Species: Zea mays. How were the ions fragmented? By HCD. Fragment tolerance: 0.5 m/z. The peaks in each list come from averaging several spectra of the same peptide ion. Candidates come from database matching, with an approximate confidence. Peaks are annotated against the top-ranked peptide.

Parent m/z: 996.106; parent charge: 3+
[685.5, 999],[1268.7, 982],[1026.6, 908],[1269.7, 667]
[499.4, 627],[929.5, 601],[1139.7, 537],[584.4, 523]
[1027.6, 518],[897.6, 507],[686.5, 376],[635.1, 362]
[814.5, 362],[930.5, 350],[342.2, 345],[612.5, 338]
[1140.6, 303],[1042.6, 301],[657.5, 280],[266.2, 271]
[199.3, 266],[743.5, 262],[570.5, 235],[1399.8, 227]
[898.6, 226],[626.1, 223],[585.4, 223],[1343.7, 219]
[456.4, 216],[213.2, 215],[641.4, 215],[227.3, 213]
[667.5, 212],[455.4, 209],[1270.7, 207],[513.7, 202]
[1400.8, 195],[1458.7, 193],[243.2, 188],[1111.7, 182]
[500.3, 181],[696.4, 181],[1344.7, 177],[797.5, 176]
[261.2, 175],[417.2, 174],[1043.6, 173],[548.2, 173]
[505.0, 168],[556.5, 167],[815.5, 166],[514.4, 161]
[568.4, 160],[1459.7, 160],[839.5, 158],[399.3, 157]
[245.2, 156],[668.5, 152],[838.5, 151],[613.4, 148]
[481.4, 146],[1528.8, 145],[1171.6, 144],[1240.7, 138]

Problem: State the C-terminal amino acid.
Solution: Residue: glycine (G).

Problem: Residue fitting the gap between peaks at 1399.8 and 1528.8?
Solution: Difference 129.0, in line with glutamate (E) (residue mass 129.0).

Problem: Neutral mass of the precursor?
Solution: 2985.296 Da [(m/z − 1.00728) × 3].

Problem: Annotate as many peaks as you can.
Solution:
m/z 499.4: y5
m/z 612.5: y6
m/z 743.5: y7
m/z 814.5: y8
m/z 929.5: y9
m/z 1042.6: y10
m/z 1171.6: y11
m/z 1343.7: y13
m/z 1458.7: y14
m/z 456.4: b4
m/z 584.4: b5
m/z 685.5: b6
m/z 897.6: b8
m/z 1026.6: b9
m/z 513.7: b9(2+)
m/z 1139.7: b10
m/z 570.5: b10(2+)
m/z 1268.7: b11
m/z 635.1: b11(2+)
m/z 1399.8: b12
m/z 1528.8: b13
m/z 481.4: y5-H2O
m/z 797.5: y8-NH3
m/z 667.5: b6-H2O
m/z 556.5: a5
m/z 657.5: a6
m/z 1111.7: a10
m/z 1240.7: a11
m/z 500.3: y5+i
m/z 585.4: b5+i
m/z 613.4: y6+i
m/z 686.5: b6+i
m/z 815.5: y8+i
m/z 898.6: b8+i
m/z 930.5: y9+i
m/z 1027.6: b9+i
m/z 1043.6: y10+i
m/z 1140.6: b10+i
m/z 1269.7: b11+i
m/z 1344.7: y13+i
m/z 1400.8: b12+i
m/z 1459.7: y14+i

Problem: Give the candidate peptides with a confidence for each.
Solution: {"LRGEQTPDELEMEDGDEIDAMLHQTGG": 0.99}

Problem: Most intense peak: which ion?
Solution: The ion b6 accounts for m/z 685.5: the first 6 residues (LRGEQT), charge 1+.

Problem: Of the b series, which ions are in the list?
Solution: b4, b5, b6, b8, b9, b10, b11, b12 and b13.